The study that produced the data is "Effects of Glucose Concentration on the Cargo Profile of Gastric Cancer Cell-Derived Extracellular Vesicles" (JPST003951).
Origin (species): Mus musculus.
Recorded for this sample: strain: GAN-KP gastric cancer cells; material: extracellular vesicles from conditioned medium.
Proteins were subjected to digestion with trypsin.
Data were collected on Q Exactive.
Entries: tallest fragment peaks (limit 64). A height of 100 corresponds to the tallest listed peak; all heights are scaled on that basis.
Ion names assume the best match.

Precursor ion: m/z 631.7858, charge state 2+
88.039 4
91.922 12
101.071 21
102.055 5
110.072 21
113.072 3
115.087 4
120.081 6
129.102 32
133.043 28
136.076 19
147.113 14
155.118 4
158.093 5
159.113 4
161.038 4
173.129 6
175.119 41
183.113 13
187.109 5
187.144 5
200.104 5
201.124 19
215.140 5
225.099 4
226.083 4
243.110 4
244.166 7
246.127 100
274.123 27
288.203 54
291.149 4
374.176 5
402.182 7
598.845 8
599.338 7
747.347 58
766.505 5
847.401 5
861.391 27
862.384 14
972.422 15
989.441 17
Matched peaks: imm D = 88.039, imm Q = 101.071, a1 = 133.043, y1-NH3 = 158.093, y1 = 175.119, internal QN = 243.110, a2 = 246.127, b2 = 274.123, y2 = 288.203, y6++ = 374.176, b3 = 402.182, y6 = 747.347, y7 = 861.391, y8-NH3 = 972.422, y8 = 989.441
First choice: C[+57.0215]LQNPC[+57.0215]SDIR
ID confidence: confident
Chemical formula: C49H83N17O18S2; Calculated mass: 1261.5543 Da; Intensity explained: 63%; Backbone bonds with an ion: 5 of 9; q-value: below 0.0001; Protein: Stalled ribosome sensor GCN1 (Gcn1, E9PVA8); Organism: Mus musculus; Residues whose order the peaks leave open: C1-L2, P5-D8